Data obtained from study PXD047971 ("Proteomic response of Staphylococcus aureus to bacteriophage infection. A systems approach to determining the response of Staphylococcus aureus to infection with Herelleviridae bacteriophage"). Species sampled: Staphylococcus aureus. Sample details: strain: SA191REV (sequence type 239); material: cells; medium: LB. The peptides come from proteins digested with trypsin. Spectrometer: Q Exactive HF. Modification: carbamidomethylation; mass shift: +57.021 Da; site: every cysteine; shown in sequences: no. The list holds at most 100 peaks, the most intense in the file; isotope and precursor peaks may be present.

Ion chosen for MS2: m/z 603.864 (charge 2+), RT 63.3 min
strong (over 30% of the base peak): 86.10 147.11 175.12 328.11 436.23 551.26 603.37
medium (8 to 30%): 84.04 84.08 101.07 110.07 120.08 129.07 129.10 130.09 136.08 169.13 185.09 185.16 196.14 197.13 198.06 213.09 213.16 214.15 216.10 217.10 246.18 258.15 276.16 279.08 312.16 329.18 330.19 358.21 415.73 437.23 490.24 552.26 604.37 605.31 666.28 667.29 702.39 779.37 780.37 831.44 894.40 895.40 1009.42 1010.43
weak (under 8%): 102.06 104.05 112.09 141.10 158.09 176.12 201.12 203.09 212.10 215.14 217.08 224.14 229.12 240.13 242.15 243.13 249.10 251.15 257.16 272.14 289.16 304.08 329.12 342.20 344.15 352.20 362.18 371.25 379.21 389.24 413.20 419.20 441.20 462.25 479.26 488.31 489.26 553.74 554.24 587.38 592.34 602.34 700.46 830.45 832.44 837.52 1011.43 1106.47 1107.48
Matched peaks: Imm-E-H2O at 84.04, Imm-K-NH3 at 84.08, Imm-L/I at 86.10, a1 at 101.07, Imm-E at 102.06, Imm-H at 110.07, y1-H2O at 129.10, y1-NH3 at 130.09, y1 at 147.11, a2 at 214.15, b2-H2O at 224.14, b2 at 242.15, y2 at 246.18, int LVE at 342.20, b3-H2O at 352.20, int IQH at 379.21, b7-H2O²⁺ at 415.73, int HLVE at 479.26, y4 at 488.31, b4-H2O at 489.26, b4-NH3 at 490.24, y5 at 587.38, y6 at 700.46, b6-NH3 at 702.39, b7-H2O at 830.45, b7-NH3 at 831.44, b7-NH3 isotope at 832.44, y7 at 837.52
Leading candidate: QIQHLVELVK, 99%
PTMs: none | Molecular formula: C55H95N15O15 | Monoisotopic mass: 1205.7132 Da | Intensity explained: 28% | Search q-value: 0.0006 | Protein: DegV domain-containing protein SAV1425 (SAV1425, P67370) | Location: 125-134 | Organism: Staphylococcus aureus | Cleavage: one end was not made by the enzyme